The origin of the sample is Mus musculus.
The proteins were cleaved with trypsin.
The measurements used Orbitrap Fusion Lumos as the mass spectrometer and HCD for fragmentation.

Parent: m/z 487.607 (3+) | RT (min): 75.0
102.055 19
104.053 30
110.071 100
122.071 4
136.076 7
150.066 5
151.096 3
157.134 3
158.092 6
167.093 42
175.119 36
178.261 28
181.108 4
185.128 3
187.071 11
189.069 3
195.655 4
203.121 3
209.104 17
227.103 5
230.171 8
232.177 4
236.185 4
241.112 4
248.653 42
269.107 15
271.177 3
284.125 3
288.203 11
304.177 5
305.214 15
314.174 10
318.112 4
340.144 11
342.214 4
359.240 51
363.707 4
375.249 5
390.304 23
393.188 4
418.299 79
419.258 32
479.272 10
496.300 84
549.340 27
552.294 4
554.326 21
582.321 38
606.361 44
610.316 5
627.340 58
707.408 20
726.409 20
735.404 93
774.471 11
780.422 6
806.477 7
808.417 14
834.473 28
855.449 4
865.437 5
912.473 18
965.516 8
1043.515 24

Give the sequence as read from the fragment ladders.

The precursor sits at m/z 487.607 with charge 3+, so the neutral mass is 1459.799 Da.

y ladder as read from the C-terminus, with water plus a proton (19.018) as the base:
y1 175.119: +156.101 = R
y2 288.203: +113.084 = L/I
y3 359.240: +71.037 = A
y4 496.300: +137.060 = H
y5 627.340: +131.040 = M
y6 726.409: +99.069 = V
y7 855.449: +129.040 = E
y8 912.473: +57.024 = G
y9 1043.515: +131.042 = M
Difference between MH+ and the last y ion: 417.29 = L/I with the terminal +304.21

b fragments, read from the N-terminus, starting with one proton (1.007):
b1 418.299: +417.292 = L/I with the terminal +304.21
b2 549.340: +131.041 = M
b3 606.361: +57.021 = G
b4 735.404: +129.043 = E
b5 834.473: +99.069 = V
b6 965.516: +131.043 = M

For the matched peptide, [TMTpro]-IMGEVMHALR, the calculated mass is 1459.796 Da. The masses do not tell L from I, so that choice is not read from the ladders.

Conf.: 0.99
Fragment annotation: imm E = 102.055 | imm M = 104.053 | imm H = 110.071 | internal AL-CO = 157.134 | y(1)-NH3 = 158.092 | y(1) = 175.119 | internal HA-CO = 181.108 | internal AL = 185.128 | internal GE = 187.071 | internal MG = 189.069 | internal HA = 209.104 | internal MH-CO = 241.112 | y(4)^2 = 248.653 | internal MH = 269.107 | y(2)-NH3 = 271.177 | y(2) = 288.203 | cleaved tag = 305.214 | y(5)^2 = 314.174 | internal MGE = 318.112 | internal MHA = 340.144 | y(3)-NH3 = 342.214 | y(3) = 359.240 | y(6)^2 = 363.707 | a(1) = 390.304 | b(1) = 418.299 | y(4)-NH3 = 479.272 | y(4) = 496.300 | b(2) = 549.340 | b(3) = 606.361 | y(5)-NH3 = 610.316 | y(5) = 627.340 | a(4) = 707.408 | y(6) = 726.409 | b(4) = 735.404 | a(5) = 806.477 | b(5) = 834.473 | y(7) = 855.449 | y(8) = 912.473 | b(6) = 965.516 | y(9) = 1043.515